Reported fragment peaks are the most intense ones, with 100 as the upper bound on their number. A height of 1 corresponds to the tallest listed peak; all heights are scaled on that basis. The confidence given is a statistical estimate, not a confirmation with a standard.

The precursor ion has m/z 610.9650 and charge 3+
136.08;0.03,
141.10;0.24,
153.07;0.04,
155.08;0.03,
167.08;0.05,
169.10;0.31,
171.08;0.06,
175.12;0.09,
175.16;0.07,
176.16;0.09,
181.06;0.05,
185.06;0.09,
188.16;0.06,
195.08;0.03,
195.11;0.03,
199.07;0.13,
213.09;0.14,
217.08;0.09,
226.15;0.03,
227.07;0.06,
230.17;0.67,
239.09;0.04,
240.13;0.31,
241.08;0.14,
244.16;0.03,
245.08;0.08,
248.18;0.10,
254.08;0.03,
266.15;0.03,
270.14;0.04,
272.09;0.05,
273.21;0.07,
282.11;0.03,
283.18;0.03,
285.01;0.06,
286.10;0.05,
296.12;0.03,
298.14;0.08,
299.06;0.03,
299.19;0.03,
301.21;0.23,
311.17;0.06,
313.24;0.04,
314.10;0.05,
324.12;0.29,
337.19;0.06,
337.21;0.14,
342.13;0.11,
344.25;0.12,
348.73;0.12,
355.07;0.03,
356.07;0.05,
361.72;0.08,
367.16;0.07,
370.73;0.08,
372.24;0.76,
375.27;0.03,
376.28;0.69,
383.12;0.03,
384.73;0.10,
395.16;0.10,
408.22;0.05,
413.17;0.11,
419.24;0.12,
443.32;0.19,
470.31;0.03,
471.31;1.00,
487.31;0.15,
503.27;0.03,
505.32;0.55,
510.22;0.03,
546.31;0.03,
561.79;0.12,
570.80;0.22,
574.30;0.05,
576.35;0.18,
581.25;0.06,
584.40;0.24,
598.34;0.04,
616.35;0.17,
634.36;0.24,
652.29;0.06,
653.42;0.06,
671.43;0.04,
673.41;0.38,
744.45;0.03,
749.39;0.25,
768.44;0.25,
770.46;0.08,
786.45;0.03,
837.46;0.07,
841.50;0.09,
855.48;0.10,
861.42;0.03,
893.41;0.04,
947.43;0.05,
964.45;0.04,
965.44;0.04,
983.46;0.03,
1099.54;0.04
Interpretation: [+229.1629]-AAVLSDS[+79.9663]EDEEK[+229.1629]
ID confidence: moderate, 75%
Not ruled out: [+229.1629]-AAVLS[+79.9663]DSEDEEK[+229.1629] (very weak, 25%)
Protein: Protein IWS1 homolog (IWS1, Q96ST2)
Location: 394-405
Precursor neutral mass: 1829.873 Da
Labelled peaks (best match):
b3 471.31
b2 372.24
y1 376.28
whole tag 230.17
y2 505.32
y4 749.39
b6-H2O 768.44
y3 634.36
b4 584.40
b1 301.21
a3 443.32
y3-H2O 616.35
y2-H2O 487.31
a2 344.25
b7-H3PO4 855.48
int. ED-CO 217.08
int. ED 245.08
a1 273.21
int. ED-H2O 227.07
b5-H2O 653.42
b9-H3PO4 1099.54
b5 671.43
b6 786.45
y2-H2O^2+ 244.16

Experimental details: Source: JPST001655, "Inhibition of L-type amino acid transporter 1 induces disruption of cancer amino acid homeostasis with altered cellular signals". Sampled organism(s): Homo sapiens. Experimental condition: material: biliary tract cancer cells; strain: KKU-100; time: 30 min; extract: Fe(III)-IMAC phosphopeptide enrichment. Proteolytic enzyme: trypsin. The mass spectrometer used for acquisition was Q Exactive.